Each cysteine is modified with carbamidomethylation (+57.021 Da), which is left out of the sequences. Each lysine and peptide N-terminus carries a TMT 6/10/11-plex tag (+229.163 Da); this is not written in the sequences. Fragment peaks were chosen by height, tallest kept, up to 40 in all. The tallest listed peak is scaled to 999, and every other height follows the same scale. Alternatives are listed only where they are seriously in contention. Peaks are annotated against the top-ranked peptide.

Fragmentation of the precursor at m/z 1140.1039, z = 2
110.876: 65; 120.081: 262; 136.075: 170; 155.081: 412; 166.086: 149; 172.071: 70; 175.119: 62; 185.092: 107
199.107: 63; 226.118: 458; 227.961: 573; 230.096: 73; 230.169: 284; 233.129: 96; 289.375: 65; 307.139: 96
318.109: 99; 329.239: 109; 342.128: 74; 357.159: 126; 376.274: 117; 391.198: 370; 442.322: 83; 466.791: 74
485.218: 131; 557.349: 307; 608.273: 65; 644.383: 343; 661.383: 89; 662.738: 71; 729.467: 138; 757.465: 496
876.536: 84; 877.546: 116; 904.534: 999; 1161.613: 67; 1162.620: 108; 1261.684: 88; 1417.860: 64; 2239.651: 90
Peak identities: 166.09 is y1 +F, 391.20 is y4 +PGA, 329.24 is b1 +V, 442.32 is b2 +L, 557.35 is b3 +D, 644.38 is b4 +S, 757.47 is b5 +L, 904.53 is b6 +F, 1161.61 is b8 +PC, 729.47 is a5, 876.54 is a6, 155.08 is int PG, 226.12 is int PGA, 357.16 is int PCV, 485.22 is int PCVQ, 120.08 is Imm-F, 230.17 is cleaved tag
Match: VLDSLFPCVQGGTTAIPGAF
P(correct): 90%
Theoretical neutral mass: 2278.1870 Da | Bonds covered: 9 of 19 | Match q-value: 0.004 | Precursor neutral mass: 2278.193 Da | Termini: one end was not made by the enzyme

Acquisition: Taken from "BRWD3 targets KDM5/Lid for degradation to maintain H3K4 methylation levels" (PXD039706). The sample was prepared from Drosophila melanogaster. The sample: material: embryos; time: 18-24 h after egg laying; extract: anti-HA immunoprecipitation; mixed conditions: BRWD3-HA IP and Oregon-R control IP, 3 replicates each. Digestion: trypsin. The mass spectrometer used was Orbitrap Fusion, with HCD as the fragmentation method.